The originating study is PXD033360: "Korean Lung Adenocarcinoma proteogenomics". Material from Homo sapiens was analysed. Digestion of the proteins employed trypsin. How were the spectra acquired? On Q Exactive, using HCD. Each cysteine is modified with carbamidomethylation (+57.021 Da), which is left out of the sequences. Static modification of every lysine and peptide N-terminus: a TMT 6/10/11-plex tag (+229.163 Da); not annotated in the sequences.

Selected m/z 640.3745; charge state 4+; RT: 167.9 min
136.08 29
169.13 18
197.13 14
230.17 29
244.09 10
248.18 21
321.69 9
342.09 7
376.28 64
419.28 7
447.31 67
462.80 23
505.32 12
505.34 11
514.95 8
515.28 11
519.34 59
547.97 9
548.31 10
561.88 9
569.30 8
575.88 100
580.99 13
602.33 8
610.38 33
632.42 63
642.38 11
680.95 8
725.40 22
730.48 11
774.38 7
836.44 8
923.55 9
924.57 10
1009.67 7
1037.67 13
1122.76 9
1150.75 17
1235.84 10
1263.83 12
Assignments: imm Y at 136.08, int(PV-CO) at 169.13, int(PV) at 197.13, cleaved tag at 230.17, int(DQ) at 244.09, y1 at 376.28, b5++ at 419.28, y2 at 447.31, b6++ at 462.80, b7++ at 519.34, b8++ at 575.88, y3 at 610.38, b9++ at 632.42, b10++ at 680.95, y4 at 725.40, b11++ at 730.48, y5-NH3 at 836.44, b6 at 924.57, a7 at 1009.67, b7 at 1037.67, a8 at 1122.76, b8 at 1150.75, a9 at 1235.84, b9 at 1263.83
Proposed sequence: RPILQSLLLPVMDQDYAK
Chance of being right: 99%
Modified residues: only the fixed ones
Formula: C111[13C]8H198N26[15N]2O31S
Monoisotopic mass: 2557.4708 Da
Precursor mass error: -0.7 ppm
Matched intensity: 80%
Backbone bonds with an ion: 11 of 17
Protein: ER membrane protein complex subunit 1 (EMC1, Q8N766)
Location: 621-638
Protein's organism: Homo sapiens